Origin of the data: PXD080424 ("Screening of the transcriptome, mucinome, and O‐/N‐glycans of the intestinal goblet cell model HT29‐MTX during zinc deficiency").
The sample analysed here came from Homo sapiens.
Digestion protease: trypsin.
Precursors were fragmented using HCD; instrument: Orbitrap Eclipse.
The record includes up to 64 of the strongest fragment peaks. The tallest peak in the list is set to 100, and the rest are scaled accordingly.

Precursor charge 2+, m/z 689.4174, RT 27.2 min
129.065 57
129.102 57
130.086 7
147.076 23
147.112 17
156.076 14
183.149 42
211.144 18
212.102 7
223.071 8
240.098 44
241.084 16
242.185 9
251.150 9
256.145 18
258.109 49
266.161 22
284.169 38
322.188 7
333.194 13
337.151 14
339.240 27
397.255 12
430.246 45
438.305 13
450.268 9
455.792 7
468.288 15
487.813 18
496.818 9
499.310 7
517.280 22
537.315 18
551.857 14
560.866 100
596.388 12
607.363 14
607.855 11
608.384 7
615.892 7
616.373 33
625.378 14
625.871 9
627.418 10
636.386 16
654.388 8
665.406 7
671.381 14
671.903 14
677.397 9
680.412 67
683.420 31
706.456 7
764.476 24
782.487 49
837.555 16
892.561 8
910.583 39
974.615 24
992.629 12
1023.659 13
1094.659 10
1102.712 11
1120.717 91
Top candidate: EQPLKVSKALHK (0.99)
Chemical formula: C62H108N18O17 | Calculated mass: 1376.8140 Da | Explained intensity: 68% | Cleavages seen: 10 of 11 | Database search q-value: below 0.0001 | Observed mass: 1376.820 Da
Explained peaks: y1-H2O at 129.102 | y1-NH3 at 130.086 | y1 at 147.112 | int(PL-CO) at 183.149 | int(PL) at 211.144 | b2-H2O at 240.098 | b2-NH3 at 241.084 | int(LK) at 242.185 | int(LH) at 251.150 | b2 at 258.109 | y2-H2O at 266.161 | y2 at 284.169 | int(ALH) at 322.188 | b3-H2O at 337.151 | int(PLK) at 339.240 | y3 at 397.255 | int(PLKV) at 438.305 | y8^2 at 455.792 | y4 at 468.288 | y10-H2O^2 at 551.857 | y10^2 at 560.866 | y5 at 596.388 | b11-H2O^2 at 607.363 | b11-NH3^2 at 607.855 | y11-H2O^2 at 615.892 | y6-H2O at 665.406 | b6-H2O at 677.397 | parent-H2O^2 at 680.412 | y6 at 683.420 | y7-H2O at 764.476 | y7 at 782.487 | y8-H2O at 892.561 | y8 at 910.583 | y9 at 1023.659 | b10 at 1094.659 | y10-H2O at 1102.712 | y10 at 1120.717